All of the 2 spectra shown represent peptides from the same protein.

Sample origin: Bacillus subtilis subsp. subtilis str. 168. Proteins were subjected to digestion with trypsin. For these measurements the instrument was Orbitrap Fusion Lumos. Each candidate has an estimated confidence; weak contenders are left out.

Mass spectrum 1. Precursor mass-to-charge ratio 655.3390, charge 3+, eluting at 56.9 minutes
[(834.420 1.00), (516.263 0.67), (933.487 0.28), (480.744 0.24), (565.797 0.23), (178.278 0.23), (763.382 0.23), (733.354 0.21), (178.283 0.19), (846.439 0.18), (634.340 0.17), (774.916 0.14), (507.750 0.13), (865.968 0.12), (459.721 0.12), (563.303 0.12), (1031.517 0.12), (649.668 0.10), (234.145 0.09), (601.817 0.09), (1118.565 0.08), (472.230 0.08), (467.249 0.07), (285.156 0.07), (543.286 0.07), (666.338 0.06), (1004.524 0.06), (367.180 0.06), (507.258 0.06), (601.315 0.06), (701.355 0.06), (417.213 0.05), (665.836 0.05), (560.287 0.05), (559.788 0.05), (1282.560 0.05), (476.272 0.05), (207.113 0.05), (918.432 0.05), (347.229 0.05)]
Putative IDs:
1. M(+15.99)NKTELINAVAEASELSK (0.99)
Annotated peaks:
  234.145 y2+
  347.229 y3+
  476.272 y4+
  563.303 y5+
  634.340 y6+
  763.382 y7+
  834.420 y8+
  933.487 y9+
  467.249 y9++
  1004.524 y10+
  1118.565 y11+
  559.788 y11++
  733.354 b6+
  367.180 b6++
  846.439 b7+
  480.744 b8++
  1031.517 b9+
  516.263 b9++
  565.797 b10++
  601.315 b11++
  665.836 b12++
  701.355 b13++
  472.230 b8-NH3++
  507.258 b9-H2O++
  507.750 b9-NH3++
  649.668 parent-NH3+++
  285.156 internal-NAV
  560.287 y11++ isotope
  601.817 b11++ isotope
  666.338 b12++ isotope

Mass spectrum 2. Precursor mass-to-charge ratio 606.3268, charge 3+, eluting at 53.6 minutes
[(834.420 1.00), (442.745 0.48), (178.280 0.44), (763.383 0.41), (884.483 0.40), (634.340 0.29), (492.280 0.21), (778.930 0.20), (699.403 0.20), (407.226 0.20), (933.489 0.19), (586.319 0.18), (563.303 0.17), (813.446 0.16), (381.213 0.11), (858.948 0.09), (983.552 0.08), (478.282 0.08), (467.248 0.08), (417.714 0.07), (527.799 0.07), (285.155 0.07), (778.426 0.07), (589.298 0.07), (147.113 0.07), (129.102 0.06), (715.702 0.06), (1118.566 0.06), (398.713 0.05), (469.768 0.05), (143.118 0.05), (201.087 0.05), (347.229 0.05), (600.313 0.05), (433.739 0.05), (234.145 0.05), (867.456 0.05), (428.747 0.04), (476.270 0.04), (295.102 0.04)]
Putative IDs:
1. NKTELINAVAEASELSK (0.99)
Annotated peaks:
  147.113 y1+
  234.145 y2+
  347.229 y3+
  476.270 y4+
  563.303 y5+
  634.340 y6+
  763.383 y7+
  834.420 y8+
  417.714 y8++
  933.489 y9+
  467.248 y9++
  1118.566 y11+
  586.319 b5+
  699.403 b6+
  813.446 b7+
  407.226 b7++
  884.483 b8+
  442.745 b8++
  983.552 b9+
  492.280 b9++
  527.799 b10++
  129.102 y1-H2O+
  398.713 b7-NH3++
  867.456 b8-NH3+
  433.739 b8-H2O++
  201.087 internal-AE
  285.155 internal-NAV

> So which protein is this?
DNA-binding protein HU 1 (hbs, P08821).

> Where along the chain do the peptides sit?
MNKTELINAVAEASELSK (1-18), NKTELINAVAEASELSK (2-18).

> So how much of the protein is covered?
Covered: 18 of 92 residues = 20%.